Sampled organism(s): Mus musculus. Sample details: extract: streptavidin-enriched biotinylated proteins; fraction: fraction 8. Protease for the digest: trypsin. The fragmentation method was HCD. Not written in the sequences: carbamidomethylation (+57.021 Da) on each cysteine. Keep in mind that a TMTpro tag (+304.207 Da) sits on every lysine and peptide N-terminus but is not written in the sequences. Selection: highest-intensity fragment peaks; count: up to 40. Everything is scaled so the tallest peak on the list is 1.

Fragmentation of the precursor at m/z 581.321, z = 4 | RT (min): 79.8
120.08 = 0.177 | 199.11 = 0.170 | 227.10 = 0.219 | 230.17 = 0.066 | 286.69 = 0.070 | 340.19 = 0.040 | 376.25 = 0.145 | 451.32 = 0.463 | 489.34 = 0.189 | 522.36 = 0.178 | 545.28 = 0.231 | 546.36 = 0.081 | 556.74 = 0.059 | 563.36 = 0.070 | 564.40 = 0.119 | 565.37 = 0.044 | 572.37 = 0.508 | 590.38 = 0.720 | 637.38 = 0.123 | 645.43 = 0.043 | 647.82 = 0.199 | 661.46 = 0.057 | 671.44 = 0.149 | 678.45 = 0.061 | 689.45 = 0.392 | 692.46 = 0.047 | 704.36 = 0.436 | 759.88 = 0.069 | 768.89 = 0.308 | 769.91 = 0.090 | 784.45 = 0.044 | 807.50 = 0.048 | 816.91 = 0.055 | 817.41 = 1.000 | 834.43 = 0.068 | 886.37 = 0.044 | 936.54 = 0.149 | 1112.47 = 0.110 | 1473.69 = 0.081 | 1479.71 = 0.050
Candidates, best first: unknown
Measured neutral mass: 2321.255 Da